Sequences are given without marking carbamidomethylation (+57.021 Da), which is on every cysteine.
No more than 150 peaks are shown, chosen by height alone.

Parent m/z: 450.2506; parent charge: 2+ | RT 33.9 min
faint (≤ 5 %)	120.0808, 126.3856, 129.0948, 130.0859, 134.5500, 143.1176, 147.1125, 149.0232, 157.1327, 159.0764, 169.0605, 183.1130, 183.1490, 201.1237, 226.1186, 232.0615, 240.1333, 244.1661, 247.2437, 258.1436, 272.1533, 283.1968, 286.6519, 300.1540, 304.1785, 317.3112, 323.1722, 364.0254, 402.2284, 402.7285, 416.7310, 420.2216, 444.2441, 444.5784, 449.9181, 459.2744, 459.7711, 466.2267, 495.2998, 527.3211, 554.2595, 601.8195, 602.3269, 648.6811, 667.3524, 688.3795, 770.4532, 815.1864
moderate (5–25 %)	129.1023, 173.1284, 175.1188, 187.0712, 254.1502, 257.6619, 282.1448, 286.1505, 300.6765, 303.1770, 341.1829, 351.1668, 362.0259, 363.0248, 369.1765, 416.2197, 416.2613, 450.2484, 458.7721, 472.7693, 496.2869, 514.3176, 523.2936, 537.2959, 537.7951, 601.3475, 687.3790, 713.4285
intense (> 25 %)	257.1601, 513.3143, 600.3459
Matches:
#1 EGLSPLQR | 99%
PTMs: none
Calculated monoisotopic mass: 898.4872 Da
Precursor error: -0.6 ppm
Matched intensity: 69%
Bonds covered: 7 of 7
Measured neutral mass: 898.487 Da
Order not shown by the fragments: none
Peak assignments:
- 175.1188: y1
- 303.1770: y2
- 416.2613: y3
- 513.3143: y4
- 257.1601: y4(2+)
- 600.3459: y5
- 300.6765: y5(2+)
- 713.4285: y6
- 770.4532: y7
- 187.0712: b2
- 300.1540: b3
- 286.1505: y2-NH3
- 495.2998: y4-H2O
- 496.2869: y4-NH3
- 169.0605: b2-H2O
- 282.1448: b3-H2O
- 369.1765: b4-H2O
- 466.2267: b5-H2O
- 159.0764: a2
- 450.2484: p(2+)
- 173.1284: int LS-CO
- 183.1130: int LS-H2O
- 201.1237: int LS
- 240.1333: int GLS-H2O
- 258.1436: int GLS
- 257.6619: y4(2+)+i
- 304.1785: y2+i
- 514.3176: y4+i
- 601.3475: y5+i

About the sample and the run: The sample was prepared from Homo sapiens. The peptide ions were fragmented by HCD.